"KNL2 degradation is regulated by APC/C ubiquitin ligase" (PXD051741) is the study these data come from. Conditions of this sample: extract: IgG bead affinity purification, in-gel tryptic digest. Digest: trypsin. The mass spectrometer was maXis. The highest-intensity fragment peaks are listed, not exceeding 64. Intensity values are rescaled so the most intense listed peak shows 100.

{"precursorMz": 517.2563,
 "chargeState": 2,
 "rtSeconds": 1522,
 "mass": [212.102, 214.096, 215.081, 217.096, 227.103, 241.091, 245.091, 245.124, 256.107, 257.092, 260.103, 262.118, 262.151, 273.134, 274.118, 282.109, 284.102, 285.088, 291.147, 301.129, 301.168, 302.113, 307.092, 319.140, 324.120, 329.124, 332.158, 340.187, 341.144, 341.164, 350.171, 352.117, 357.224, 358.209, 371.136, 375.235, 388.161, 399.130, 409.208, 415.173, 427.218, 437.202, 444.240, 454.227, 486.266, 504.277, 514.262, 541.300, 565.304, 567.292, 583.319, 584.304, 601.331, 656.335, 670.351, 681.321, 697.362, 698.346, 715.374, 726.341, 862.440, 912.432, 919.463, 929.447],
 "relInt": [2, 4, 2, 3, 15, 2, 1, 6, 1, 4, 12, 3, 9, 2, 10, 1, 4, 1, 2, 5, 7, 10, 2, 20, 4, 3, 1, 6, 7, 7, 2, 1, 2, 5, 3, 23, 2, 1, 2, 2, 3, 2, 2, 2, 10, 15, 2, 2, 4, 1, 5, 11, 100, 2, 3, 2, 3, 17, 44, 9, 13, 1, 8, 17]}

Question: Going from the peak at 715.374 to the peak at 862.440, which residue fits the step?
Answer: A residue mass of 147.068, that of phenylalanine (F), matches the observed gap of 147.066.

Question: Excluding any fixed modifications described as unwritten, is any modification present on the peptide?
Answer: No.

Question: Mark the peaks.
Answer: {"212.102": "internal NP", "227.103": "internal PE", "245.124": "y2-NH3+", "262.118": "internal FN", "262.151": "y2+", "291.147": "a3+", "301.129": "b3-H2O+", "301.168": "y5++", "302.113": "b3-NH3+", "319.140": "b3+", "340.187": "internal PEI", "341.144": "internal NPE", "357.224": "y3-H2O+", "358.209": "y3-NH3+", "375.235": "y3+", "415.173": "b4-H2O+", "427.218": "internal PEIS", "454.227": "internal NPEI", "486.266": "y4-H2O+", "504.277": "y4+", "583.319": "y5-H2O+", "584.304": "y5-NH3+", "601.331": "y5+", "697.362": "y6-H2O+", "698.346": "y6-NH3+", "715.374": "y6+", "862.440": "y7+", "919.463": "y8+"}

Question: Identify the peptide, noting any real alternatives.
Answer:
1) NGFNPEISR [99%]